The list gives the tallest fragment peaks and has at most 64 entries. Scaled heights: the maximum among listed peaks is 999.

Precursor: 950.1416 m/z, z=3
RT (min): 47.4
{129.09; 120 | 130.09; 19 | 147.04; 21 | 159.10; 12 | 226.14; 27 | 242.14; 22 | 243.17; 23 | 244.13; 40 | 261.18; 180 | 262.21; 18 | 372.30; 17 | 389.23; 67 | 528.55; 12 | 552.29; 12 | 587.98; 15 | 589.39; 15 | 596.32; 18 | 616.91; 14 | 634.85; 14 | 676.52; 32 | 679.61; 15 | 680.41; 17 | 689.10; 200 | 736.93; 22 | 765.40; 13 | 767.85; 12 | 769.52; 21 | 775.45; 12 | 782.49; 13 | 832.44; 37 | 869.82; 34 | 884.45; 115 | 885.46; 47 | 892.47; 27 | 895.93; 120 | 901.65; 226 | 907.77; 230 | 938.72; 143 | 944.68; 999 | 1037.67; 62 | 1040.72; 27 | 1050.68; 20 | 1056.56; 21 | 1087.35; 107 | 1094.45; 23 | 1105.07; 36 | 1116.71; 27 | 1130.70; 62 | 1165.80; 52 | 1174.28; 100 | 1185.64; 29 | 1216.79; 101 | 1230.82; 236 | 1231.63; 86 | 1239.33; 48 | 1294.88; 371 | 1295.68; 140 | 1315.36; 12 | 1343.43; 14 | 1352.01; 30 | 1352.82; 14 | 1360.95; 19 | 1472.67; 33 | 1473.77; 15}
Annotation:
147.04 y1
261.18 y2
389.23 y3
676.52 y6
689.10 y12++
832.44 y15++
1040.72 y19++
1105.07 y20++
869.82 y23+++
242.14 b2
769.52 b6
884.45 b7
1056.56 b9
1185.64 b10
1472.67 b13
736.93 b13++
1037.67 b18++
1087.35 b19++
1130.70 b20++
1174.28 b21++
1230.82 b22++
1294.88 b23++
1352.01 b24++
901.65 b24+++
129.09 y1-H2O
243.17 y2-H2O
244.13 y2-NH3
938.72 y17-H2O++
885.46 b7 M+1
1473.77 b13 M+1
Call: LQRELEDATETADAMNREVSSLKNK
Estimated confidence: secure, 99%
Formula: C116H198N36O45S; Monoisotopic mass: 2847.4032 Da; Mass error: -0.1 ppm; Intensity explained: 53%; Backbone bonds with an ion: 14 of 24; Taxon: Mus musculus; Stretches of unproven order: L1-Q2, R3-L5, A8-T9, T11-D13, A14-E18

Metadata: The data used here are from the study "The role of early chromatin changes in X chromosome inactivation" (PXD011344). Sample species: Mus musculus. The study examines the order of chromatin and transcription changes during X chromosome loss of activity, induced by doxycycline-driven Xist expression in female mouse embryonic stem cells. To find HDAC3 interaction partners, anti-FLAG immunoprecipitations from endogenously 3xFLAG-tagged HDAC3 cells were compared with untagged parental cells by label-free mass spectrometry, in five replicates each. Sample details: strain: TX1072 female embryonic stem cell line or derived clone; material: embryonic stem cell nuclear extract; extract: anti-FLAG immunoprecipitation, on-bead digest. Proteins were subjected to digestion with trypsin. Acquired on Orbitrap Fusion with HCD. Expect fragment mass errors of up to 0.5 m/z.